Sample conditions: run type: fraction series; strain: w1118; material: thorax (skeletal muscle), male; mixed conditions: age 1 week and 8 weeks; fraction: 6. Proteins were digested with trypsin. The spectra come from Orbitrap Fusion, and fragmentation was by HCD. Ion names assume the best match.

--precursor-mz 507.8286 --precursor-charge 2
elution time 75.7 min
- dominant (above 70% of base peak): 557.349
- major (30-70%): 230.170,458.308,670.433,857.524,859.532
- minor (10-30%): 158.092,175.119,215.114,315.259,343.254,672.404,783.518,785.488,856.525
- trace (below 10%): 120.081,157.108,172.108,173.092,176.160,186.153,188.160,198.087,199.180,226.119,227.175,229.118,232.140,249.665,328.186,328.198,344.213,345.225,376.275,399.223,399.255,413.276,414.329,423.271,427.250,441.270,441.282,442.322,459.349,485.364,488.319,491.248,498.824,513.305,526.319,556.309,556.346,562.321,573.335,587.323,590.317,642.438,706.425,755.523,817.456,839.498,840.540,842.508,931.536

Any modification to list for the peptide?
The answer is yes: a TMT 6/10/11-plex tag on the N-terminus.

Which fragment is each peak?
y1-H2O	157.108
y1-NH3	158.092
y1	175.119
internal-LL-CO	199.180
y2-NH3	215.114
internal-LL	227.175
internal-DL	229.118
intact tag	230.170
y2	232.140
a1	315.259
internal-VDL	328.186
y3-NH3	328.198
b1	343.254
y3	345.225
internal-DLLG	399.223
a2	414.329
internal-VDLL	441.270
y4-NH3	441.282
b2	442.322
y4	458.308
precursor-H2O++	498.824
y5-NH3	556.309
b3	557.349
y5	573.335
a4	642.438
b4	670.433
y6	672.404
a5	755.523
b5	783.518
b6	840.540

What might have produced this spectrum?
[TMT6plex]-LVDLLGR
Estimated probability: 0.85
Could also be: [TMT6plex]-IVDLIGR (confidence 0.10)

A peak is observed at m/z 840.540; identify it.
Identity of m/z 840.540: b6 - the first 6 residues (LVDLLG), charge 1+.

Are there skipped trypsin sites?
It has none.